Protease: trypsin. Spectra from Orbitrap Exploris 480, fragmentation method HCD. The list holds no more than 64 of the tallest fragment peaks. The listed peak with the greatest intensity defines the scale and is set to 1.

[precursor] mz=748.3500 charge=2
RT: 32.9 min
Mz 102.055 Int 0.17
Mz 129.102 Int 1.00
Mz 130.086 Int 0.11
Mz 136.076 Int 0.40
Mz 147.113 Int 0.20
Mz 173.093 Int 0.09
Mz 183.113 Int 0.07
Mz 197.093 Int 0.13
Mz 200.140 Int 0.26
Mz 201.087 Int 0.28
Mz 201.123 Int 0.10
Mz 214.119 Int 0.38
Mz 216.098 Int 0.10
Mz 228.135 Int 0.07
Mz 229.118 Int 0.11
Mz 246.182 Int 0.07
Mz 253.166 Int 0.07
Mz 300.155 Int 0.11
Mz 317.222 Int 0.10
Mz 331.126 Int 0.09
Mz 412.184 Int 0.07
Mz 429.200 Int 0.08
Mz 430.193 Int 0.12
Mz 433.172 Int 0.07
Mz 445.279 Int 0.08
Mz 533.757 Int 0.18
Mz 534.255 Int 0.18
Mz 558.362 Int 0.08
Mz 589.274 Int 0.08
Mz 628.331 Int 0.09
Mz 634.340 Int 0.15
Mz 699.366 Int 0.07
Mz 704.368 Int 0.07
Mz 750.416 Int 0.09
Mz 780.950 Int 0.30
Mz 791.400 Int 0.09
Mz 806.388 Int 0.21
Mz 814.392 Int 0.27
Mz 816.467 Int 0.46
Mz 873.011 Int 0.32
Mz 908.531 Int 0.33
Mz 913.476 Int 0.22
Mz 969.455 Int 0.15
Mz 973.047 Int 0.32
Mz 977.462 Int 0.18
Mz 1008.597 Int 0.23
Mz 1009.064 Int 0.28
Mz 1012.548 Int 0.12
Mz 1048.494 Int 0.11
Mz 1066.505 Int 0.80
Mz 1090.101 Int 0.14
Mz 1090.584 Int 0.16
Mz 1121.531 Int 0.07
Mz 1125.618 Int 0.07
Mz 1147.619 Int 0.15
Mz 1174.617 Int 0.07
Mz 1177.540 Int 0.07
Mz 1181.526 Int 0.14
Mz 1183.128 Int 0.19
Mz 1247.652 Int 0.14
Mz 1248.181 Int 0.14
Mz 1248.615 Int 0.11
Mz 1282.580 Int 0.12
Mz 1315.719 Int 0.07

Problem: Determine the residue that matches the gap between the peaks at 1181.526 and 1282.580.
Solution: The gap amounts to 101.054; the matching residue is threonine (T) at residue mass 101.048.

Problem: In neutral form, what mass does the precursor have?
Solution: A neutral mass of 1494.685 Da follows from (m/z − 1.00728) × 2.

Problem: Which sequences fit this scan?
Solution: VNTDPYGDGWMIK [very strong]

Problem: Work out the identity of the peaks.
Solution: 129.102 is y(1)-H2O | 1066.505 is y(9) | 136.076 is imm Y | 214.119 is b(2) | 806.388 is y(7) | 147.113 is y(1) | 534.255 is y(9)^2 13C | 533.757 is y(9)^2 | 969.455 is y(8) | 634.340 is y(5) | 1181.526 is y(10) | 197.093 is b(2)-NH3 | 1282.580 is y(11) | 430.193 is b(4) | 1048.494 is y(9)-H2O | 130.086 is y(1)-NH3 | 331.126 is internal NTD | 433.172 is internal DPYG | 412.184 is b(4)-H2O

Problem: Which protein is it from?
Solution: Glycine cleavage system H protein (gcvH, F0RCK4, Cellulophaga lytica), residues 90 to 102.